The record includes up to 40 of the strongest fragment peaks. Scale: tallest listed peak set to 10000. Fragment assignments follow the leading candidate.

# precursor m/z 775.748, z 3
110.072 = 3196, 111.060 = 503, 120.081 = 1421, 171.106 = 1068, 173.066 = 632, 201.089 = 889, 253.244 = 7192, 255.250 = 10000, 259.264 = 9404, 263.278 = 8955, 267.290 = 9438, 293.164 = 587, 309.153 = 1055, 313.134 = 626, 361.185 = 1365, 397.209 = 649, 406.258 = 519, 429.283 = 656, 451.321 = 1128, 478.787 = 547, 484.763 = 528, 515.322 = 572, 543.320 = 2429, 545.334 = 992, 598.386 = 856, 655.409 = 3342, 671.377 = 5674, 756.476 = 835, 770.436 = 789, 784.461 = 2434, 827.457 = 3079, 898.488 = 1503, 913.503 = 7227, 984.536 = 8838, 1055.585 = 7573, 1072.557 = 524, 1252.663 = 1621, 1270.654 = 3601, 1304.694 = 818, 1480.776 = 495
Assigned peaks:
451.321,y1
598.386,y2
655.409,y3
770.436,y4
827.457,y5
898.488,y6
1072.557,y8
1270.654,y10
406.258,b1
543.320,b2
671.377,b3
784.461,b4
913.503,b5
984.536,b6
1055.585,b7
1480.776,b12-H2O
515.322,a2
110.072,immonium H
120.081,immonium F
Potential peptides:
1. [+304.2071]-THQIEAAPTSSAGDGFK[+304.2071] (99%)
Theoretical neutral mass: 2324.2258 Da
Explained intensity: 49%
Order not shown by the fragments: P8-T9

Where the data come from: Sample organism: Cricetulus griseus. Conditions of this sample: run type: fraction series; strain: CHO-K1 GS; material: cells; extract: tryptic peptides, high pH reversed-phase fraction; fraction: fraction 2. Proteolysis: trypsin. Spectra were acquired on timsTOF Pro.